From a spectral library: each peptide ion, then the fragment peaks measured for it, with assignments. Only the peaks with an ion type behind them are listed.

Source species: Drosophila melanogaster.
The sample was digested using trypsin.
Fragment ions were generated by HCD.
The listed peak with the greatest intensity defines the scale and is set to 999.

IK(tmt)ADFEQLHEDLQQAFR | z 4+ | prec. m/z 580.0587
110.072 (939) "immonium H"
120.081 (999) "immonium F"
158.093 (108) "y(1)-NH3"
175.119 (390) "y(1)"
230.171 (354) "cleaved tag"
235.108 (113) "DF-CO internal"
249.124 (58) "FE-CO internal"
251.151 (61) "LH internal"
262.693 (112) "b(3)-H2O^2"
263.103 (58) "DF internal"
271.698 (71) "b(3)^2"
277.119 (52) "FE internal"
305.162 (128) "y(2)-NH3"
322.188 (79) "y(2)"
329.211 (88) "b(4)^2"
382.137 (102) "HED internal"
393.226 (221) "y(3)"
471.352 (132) "b(2)"
504.258 (63) "y(4)-NH3"
519.272 (184) "b(11)^3"
521.286 (195) "y(4)"
531.298 (91) "b(7)^2"
542.387 (71) "b(3)"
587.836 (56) "b(8)^2"
632.317 (142) "y(5)-NH3"
649.344 (86) "y(5)"
657.414 (165) "b(4)"
745.402 (54) "y(6)-NH3"
762.428 (95) "y(6)"
778.404 (100) "b(11)^2"
860.428 (54) "y(7)-NH3"
877.452 (118) "y(7)"
1006.499 (157) "y(8)"
1143.557 (73) "y(9)"
1174.666 (60) "b(8)"
Posterior probability: 99%